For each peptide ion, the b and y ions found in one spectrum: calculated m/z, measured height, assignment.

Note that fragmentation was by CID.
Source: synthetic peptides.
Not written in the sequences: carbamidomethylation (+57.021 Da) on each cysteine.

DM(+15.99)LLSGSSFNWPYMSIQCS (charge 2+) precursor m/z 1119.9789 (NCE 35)
376.154	27	b3
394.139	21	y3
489.238	60	b4
507.223	12	y4
576.270	20	b5
594.255	70	y5
633.291	12	b6
720.323	46	b7
725.296	54	y6
807.355	34	b8
954.424	58	b9
985.412	999	y8
1068.467	187	b10
1171.491	230	y9
1254.546	535	b11
1285.534	114	y10
1432.602	54	y11
1514.662	35	b13
1519.634	50	y12
1606.667	18	y13
1645.703	141	b14
1663.688	43	y14
1750.720	133	y15
1845.819	100	b16
1863.804	3	y16
1973.877	57	b17
1976.888	1	y17

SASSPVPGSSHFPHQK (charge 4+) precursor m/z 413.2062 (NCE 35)
138.082	1	y3+++
138.089	1	y2++
147.113	5	y1
159.076	15	b2
170.433	1	y4+++
206.619	1	y3++
219.455	2	y5+++
246.108	2	b3
255.145	2	y4++
265.142	109	y6+++
275.171	3	y2
294.152	1	y7+++
323.163	3	y8+++
328.679	2	y5++
333.140	12	b4
342.170	9	y9+++
374.521	999	y10+++
397.209	10	y6++
407.544	13	y11+++
412.230	1	y3
430.193	158	b5
439.895	51	y12+++
468.905	11	y13+++
484.241	11	y8++
497.916	85	y14+++
509.283	7	y4
512.752	43	y9++
529.262	109	b6
561.278	562	y10++
571.267	1	b12++
619.794	1	b13++
626.314	2	b7
656.352	1	y5
659.339	28	y12++
683.336	2	b8
688.323	1	b14++
752.352	1	b15++
770.368	1	b9
793.410	1	y6
880.442	1	y7

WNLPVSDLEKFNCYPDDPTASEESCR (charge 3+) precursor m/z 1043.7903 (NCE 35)
301.130	39	b2
335.150	5	y2
384.153	1	y6++
414.214	53	b3
422.182	39	y3
470.195	3	y8++
511.266	7	b4
518.722	40	y9++
551.224	36	y4
576.235	11	y10++
610.335	20	b5
665.346	6	b11++
680.267	47	y5
682.275	189	y12++
697.367	9	b6
722.367	23	b12++
763.807	39	y13++
767.299	105	y6
802.382	27	b13++
812.394	29	b7
838.336	59	y7
843.822	27	y14++
883.914	104	b14++
900.844	43	y15++
925.478	27	b8
932.440	18	b15++
939.384	24	y8
974.378	42	y16++
989.954	47	b16++
1036.436	241	y9
1038.425	18	y17++
1047.467	1	b17++
1054.520	31	b9
1095.994	9	b18++
1102.947	41	y18++
1146.518	14	b19++
1151.463	105	y10
1159.489	70	y19++
1182.036	23	b20++
1182.615	45	b10
1217.002	24	y20++
1225.552	16	b21++
1260.518	97	y21++
1266.490	48	y11
1310.052	38	y22++
1329.684	36	b11
1354.595	33	b23++
1358.579	999	y23++
1363.543	376	y12
1415.121	164	y24++
1443.727	19	b12
1472.142	14	y25++
1526.606	42	y13
1603.757	22	b13
1686.637	9	y14
1766.821	61	b14
1800.680	5	y15
1947.748	1	y16
1978.900	1	b16

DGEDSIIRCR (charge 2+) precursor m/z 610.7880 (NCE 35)
173.056	2	b2
175.119	3	y1
302.098	6	b3
335.150	16	y2
359.213	4	y5++
402.729	417	y6++
417.125	5	b4
443.717	1	b8++
460.243	105	y7++
491.251	5	y3
504.157	6	b5
523.732	1	b9++
524.764	7	y8++
553.275	999	y9++
604.335	7	y4
617.241	3	b6
717.419	2	y5
730.325	3	b7
804.451	2	y6
886.427	12	b8
919.478	1	y7
1046.457	12	b9
1048.520	1	y8

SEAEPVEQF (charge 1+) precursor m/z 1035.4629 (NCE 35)
288.119	1	b3
294.145	3	y2
417.162	16	b4
423.187	26	y3
514.214	7	b5
522.256	3	y4
613.283	131	b6
619.309	999	y5
742.325	264	b7
748.351	67	y6
819.388	72	y7
870.384	469	b8
948.431	1	y8